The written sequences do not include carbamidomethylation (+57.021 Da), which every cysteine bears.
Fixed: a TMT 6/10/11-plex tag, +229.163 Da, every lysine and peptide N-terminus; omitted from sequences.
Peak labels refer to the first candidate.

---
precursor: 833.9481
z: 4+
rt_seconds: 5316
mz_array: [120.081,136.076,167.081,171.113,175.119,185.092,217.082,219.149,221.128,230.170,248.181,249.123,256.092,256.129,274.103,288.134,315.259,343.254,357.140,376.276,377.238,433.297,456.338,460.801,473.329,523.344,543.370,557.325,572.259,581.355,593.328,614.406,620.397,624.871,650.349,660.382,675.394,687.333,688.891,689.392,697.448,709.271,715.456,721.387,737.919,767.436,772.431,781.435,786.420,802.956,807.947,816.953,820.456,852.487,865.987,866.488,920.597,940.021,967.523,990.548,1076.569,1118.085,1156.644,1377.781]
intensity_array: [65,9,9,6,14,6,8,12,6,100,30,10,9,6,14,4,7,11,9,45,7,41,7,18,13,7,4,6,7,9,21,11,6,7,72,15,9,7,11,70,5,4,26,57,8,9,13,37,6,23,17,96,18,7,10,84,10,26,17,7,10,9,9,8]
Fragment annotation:
- y1 +K, 376.276
- y2 +G, 433.297
- y3 +C, 593.328
- y4 +G, 650.349
- y5 +A, 721.387
- y6 +V, 820.456
- y7 +F, 967.523
- b1 +F, 377.238
- b4 +VSK, 920.597
- b4^2, 460.801
- b7^2 +PGS, 581.355
- b8^2 +S, 624.871
- b9 +E, 1377.781
- b9^2, 689.392
- b10^2 +P, 737.919
- b11^2 +S, 781.435
- b12^2 +A, 816.953
- b13^2 +V, 866.488
- b14^2 +F, 940.021
- b15^2 +T, 990.548
- b17^2 +GD, 1076.569
- b11-18^2, 772.431
- b12-18^2, 807.947
- b18-18^2, 1118.085
- int(PS-18), 167.081
- int(AV), 171.113
- int(PS), 185.092
- int(SE), 217.082
- int(FT-28), 221.128
- int(FT), 249.123
- int(TGD-18), 256.092
- int(PSA), 256.129
- int(TGD), 274.103
- immonium F, 120.081
- cleaved tag, 230.170
Candidate peptides:
#1 FVSKPGSSEPSAVFTGDTLFVAGCGK, 99%
Modified residues: only the fixed ones | Theoretical neutral mass: 3331.7731 Da | Backbone bonds with an ion: 19 of 25 | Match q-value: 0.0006

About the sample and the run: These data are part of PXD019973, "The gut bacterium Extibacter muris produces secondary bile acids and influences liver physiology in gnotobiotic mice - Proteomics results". Source species: Mus musculus. Sample conditions: material: liver. The protein sample was treated with trypsin for digestion. Tandem mass spectra were obtained on Q Exactive HF.